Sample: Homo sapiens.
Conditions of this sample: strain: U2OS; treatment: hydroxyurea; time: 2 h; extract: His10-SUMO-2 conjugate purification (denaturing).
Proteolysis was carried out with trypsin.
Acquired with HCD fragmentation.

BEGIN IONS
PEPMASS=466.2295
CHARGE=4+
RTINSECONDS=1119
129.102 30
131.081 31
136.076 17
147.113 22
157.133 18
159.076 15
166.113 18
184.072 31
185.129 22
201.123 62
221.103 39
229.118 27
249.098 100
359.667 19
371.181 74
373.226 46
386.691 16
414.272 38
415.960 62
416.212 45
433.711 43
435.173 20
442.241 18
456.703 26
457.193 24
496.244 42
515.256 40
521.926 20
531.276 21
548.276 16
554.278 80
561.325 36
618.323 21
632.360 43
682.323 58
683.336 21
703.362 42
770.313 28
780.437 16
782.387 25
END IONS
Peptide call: [Carbamyl]-SAPSTHSHAYTQHPGIK
Probability correct: 0.90
Lower-ranked matches: none in contention
Modifications: carbamylation on the N-terminus | Calculated monoisotopic mass: 1860.8867 Da | Protein: Zinc finger protein 532 (ZNF532, Q9HCE3) | Residues: 881-897 | Observed mass: 1860.889 Da | Order not shown by the fragments: S1-A2, S4-Y10, T11-H13, P14-I16
Fragment annotation:
- 147.113: y1
- 414.272: y4
- 780.437: y7
- 782.387: y14++
- 521.926: y14+++
- 554.278: y15+++
- 415.960: y15++++
- 129.102: y1-H2O
- 184.072: b2-H2O
- 136.076: imm(Y)
- 416.212: y15++++ M+1